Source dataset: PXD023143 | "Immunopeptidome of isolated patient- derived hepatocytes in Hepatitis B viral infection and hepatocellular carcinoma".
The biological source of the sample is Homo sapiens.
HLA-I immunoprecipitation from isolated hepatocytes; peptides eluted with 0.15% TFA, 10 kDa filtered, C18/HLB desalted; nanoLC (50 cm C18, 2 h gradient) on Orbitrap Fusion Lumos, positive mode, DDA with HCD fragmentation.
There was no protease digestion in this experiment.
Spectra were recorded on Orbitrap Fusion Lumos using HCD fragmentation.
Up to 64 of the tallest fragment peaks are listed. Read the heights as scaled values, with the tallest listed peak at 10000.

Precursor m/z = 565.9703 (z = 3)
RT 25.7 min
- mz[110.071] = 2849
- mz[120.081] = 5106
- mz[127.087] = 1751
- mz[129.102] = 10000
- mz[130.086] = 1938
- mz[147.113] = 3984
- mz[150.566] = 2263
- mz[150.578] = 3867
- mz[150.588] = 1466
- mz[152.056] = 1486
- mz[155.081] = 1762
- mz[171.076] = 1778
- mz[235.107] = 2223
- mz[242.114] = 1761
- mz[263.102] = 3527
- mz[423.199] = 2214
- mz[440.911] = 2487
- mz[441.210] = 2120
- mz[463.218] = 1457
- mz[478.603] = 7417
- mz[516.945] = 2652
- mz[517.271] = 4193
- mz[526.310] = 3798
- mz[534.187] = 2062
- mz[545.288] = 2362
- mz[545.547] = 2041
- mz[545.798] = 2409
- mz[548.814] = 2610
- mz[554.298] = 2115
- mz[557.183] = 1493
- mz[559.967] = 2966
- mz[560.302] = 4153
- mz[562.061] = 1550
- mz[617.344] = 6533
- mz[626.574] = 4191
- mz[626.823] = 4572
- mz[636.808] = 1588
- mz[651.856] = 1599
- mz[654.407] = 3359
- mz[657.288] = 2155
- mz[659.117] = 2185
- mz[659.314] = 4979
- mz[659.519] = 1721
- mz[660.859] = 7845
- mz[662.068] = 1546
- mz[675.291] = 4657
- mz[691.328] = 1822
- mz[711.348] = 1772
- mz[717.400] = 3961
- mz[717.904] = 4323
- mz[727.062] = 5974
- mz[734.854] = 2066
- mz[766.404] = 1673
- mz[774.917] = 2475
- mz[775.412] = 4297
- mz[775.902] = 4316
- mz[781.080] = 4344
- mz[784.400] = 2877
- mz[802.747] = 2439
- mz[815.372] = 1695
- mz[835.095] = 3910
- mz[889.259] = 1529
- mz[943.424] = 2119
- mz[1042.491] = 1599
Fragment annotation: y1+ 147.11; y5+ 526.31; y6+ 654.41; y11++ 548.81; y12++ 617.34; y13++ 660.86; y13+++ 440.91; y14++ 717.40; y14+++ 478.60; y15++ 774.92; y15+++ 516.95; b2+ 263.10; b4+ 463.22; b8+ 815.37; b9+ 943.42; b10+ 1042.49; b14++ 711.35; y1-H2O+ 129.10; y1-NH3+ 130.09; y13-H2O++ 651.86; a2+ 235.11; parent-H2O+++ 559.97; H immonium 110.07; F immonium 120.08; parent-H2O+++ M+1 560.30; y14++ M+1 717.90; y15++ M+1 775.41
Call: FDLSHGSAQVKGHGKK (99%)
Modified residues: none; Formula: C74H118N24O22; Theoretical neutral mass: 1694.8853 Da; Precursor error: +2.2 ppm; Bond coverage: 11 of 15; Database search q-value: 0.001; Neutral mass: 1694.889 Da; Order taken from the database: G6-A8, G12-G14